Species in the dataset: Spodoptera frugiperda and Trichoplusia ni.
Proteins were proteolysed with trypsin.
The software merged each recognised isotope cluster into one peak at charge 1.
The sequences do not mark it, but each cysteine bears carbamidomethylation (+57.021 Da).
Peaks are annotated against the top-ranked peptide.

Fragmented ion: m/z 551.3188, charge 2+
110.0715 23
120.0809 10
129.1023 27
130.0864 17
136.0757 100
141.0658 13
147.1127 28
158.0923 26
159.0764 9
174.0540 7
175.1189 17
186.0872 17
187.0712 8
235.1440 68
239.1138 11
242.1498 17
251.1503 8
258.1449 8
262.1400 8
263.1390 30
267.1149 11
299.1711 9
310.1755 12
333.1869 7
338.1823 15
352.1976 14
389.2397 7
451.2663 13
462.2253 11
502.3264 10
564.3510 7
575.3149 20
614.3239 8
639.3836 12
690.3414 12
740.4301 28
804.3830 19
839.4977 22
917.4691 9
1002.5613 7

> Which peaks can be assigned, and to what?
147.11	y1
389.24	y3
502.33	y4
639.38	y5
740.43	y6
839.50	y7
1002.56	y8
263.14	b2
129.10	y1-H2O
130.09	y1-NH3
258.14	y2-H2O
235.14	a2
239.11	internal TH
251.15	internal HL
338.18	internal VTH
352.20	internal THL
451.27	internal VTHL
110.07	immonium H
136.08	immonium Y

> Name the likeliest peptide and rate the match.
VYVTHLLEK (very strong, 99%)

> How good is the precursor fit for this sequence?
The deviation from the calculated m/z of 551.3188 is 0.0 ppm.

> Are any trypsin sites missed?
Missed cleavages: none.

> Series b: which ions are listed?
b2.

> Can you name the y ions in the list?
y1, y3, y4, y5, y6, y7 and y8.